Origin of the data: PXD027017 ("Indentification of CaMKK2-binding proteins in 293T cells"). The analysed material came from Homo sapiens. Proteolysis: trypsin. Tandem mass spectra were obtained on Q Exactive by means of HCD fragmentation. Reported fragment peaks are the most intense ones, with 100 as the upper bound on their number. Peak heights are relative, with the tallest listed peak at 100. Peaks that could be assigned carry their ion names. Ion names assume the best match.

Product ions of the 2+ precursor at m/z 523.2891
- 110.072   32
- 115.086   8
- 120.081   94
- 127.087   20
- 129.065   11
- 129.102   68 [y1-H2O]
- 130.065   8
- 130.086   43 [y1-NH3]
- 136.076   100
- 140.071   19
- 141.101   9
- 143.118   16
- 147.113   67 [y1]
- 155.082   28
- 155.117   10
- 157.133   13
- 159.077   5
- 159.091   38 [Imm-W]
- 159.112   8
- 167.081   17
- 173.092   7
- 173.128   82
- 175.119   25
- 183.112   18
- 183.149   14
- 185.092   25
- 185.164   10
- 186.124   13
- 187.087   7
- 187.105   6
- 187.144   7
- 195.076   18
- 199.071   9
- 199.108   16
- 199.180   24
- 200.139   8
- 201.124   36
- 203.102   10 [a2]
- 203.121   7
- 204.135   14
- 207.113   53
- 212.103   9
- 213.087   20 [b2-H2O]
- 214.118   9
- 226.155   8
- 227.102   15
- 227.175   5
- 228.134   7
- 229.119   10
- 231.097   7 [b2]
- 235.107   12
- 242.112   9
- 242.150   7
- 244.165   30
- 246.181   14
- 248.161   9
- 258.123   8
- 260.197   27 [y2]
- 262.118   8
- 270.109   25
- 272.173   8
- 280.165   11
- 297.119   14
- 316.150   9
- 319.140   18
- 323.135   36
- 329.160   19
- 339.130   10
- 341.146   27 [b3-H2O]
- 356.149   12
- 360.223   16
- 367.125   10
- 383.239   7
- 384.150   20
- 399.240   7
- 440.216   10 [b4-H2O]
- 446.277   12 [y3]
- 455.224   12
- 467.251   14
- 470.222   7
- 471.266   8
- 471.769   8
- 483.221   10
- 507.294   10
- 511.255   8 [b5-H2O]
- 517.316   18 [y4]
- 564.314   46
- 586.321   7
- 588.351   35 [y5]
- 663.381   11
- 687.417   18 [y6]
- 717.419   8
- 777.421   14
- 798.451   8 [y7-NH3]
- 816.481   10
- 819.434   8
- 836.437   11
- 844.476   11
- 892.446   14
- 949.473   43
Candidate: ETQVAAWLK [high]
Modified residues: none
Molecular formula: C48H76N12O14
Calculated monoisotopic mass: 1044.5604 Da
Intensity explained: 23%
Cleavages seen: 7 of 8
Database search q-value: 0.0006
Organism: Homo sapiens